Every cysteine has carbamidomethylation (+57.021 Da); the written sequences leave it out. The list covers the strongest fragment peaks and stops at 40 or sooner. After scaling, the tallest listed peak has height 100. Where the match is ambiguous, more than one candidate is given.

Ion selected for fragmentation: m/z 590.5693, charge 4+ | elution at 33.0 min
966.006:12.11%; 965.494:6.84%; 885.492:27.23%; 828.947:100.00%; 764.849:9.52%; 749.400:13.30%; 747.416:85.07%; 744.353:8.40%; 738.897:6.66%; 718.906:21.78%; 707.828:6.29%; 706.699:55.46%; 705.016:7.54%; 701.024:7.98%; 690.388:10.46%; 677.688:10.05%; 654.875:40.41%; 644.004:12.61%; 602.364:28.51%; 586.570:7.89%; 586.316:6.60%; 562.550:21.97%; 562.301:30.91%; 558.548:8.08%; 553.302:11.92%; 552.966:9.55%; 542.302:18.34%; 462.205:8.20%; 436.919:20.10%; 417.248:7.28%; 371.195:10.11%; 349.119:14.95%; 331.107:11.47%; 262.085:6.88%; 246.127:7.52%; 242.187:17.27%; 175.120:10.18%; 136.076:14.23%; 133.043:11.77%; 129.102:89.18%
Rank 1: LKSTCIYGGAPKGPQIRDLER
Probability: 0.99
Monoisotopic mass: 2358.2478 Da; Intensity explained: 76%; Bond coverage: 13 of 20; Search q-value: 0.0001; Observed mass: 2358.248 Da
Marked peaks: {"175.120": "y1", "417.248": "y3", "542.302": "y9(2+)", "654.875": "y11(2+)", "436.919": "y11(3+)", "690.388": "y12(2+)", "718.906": "y13(2+)", "747.416": "y14(2+)", "828.947": "y15(2+)", "552.966": "y15(3+)", "885.492": "y16(2+)", "965.494": "y17(2+)", "644.004": "y17(3+)", "677.688": "y18(3+)", "706.699": "y19(3+)", "749.400": "y20(3+)", "562.301": "y20(4+)", "242.187": "b2", "738.897": "y14-NH3(2+)", "586.316": "precursor-NH3(4+)", "262.085": "internal TC", "331.107": "internal STC-H2O", "349.119": "internal STC", "462.205": "internal STCI", "133.043": "imm. C(cam)", "136.076": "imm. Y", "553.302": "y15(3+) isotope", "562.550": "y20(4+) isotope", "586.570": "precursor-NH3(4+) isotope"}

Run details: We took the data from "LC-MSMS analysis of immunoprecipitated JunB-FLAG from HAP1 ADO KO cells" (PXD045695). Sample origin: Homo sapiens. Sample conditions: strain: HAP1; material: cells; genotype: ADO knockout, transfected with JUNB-FLAG plasmid; health: chronic myelogenous leukemia derived cell line; treatment: non-targeting control siRNA; dose: 25 nM siRNA; medium: IMDM; extract: JUNB-FLAG immunoprecipitation (Flag-Trap), Arg-C digest. MS2 spectra: HCD, acquired on Orbitrap Eclipse.